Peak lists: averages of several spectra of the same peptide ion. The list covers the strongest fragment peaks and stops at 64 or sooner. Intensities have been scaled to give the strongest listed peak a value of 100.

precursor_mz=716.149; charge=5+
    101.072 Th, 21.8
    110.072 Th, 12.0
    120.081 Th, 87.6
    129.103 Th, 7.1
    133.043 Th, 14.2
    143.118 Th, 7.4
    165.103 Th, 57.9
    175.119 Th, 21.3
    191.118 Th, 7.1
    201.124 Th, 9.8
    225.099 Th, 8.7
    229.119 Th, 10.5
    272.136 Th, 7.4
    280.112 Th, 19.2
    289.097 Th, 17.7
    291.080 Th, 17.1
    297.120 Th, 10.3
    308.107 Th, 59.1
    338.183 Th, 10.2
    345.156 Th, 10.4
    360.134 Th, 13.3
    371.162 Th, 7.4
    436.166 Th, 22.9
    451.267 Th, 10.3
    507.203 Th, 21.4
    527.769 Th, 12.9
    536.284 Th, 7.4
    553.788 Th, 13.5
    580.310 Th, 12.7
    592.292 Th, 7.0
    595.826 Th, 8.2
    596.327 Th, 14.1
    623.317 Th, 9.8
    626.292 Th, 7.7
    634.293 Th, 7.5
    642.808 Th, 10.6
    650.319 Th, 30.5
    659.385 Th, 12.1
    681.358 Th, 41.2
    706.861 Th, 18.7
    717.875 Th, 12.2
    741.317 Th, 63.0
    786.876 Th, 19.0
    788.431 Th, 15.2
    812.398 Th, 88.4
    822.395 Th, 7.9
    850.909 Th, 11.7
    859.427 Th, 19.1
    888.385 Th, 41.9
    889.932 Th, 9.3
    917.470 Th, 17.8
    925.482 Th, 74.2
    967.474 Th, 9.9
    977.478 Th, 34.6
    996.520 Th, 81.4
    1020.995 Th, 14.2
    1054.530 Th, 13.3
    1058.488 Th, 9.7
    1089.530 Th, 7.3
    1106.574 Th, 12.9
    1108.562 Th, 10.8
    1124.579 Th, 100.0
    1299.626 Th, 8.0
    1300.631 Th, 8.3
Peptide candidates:
- DRPEQDFLGIEVHSPGVGAC[+57.0215]LSSAHEEGLSNLR (99%)
Mods: carbamidomethylation on C20; Molecular formula: C151H238N46O53S; Matched intensity: 50%; Bonds covered: 19 of 32
Peak assignments: 812.398 b14++, 120.081 immonium F, 741.317 b6, 888.385 b7, 977.478 y19++, 650.319 y12++, 101.072 immonium Q, 175.119 y1, 859.427 y25+++, 786.876 y14++, 706.861 y13++, 917.470 y8, 289.097 internal-GAC[+57.0215], 788.431 y7, 133.043 immonium C(cam), 1020.995 y20++, 1054.530 y9, 527.769 y9++, 659.385 y6, 110.072 immonium H, 850.909 y16++, 229.119 internal-EV, 345.156 internal-AC[+57.0215]L, 967.474 b18++, 201.124 internal-LS, 1058.488 b9, 225.099 internal-HS, 1300.631 y12 13C, 1299.626 y12, 822.395 y15++, 626.292 b5, 371.162 b6++, 272.136 b2, 1089.530 y21++

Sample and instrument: The sample comes from Escherichia coli. The spectra were recorded with HCD fragmentation.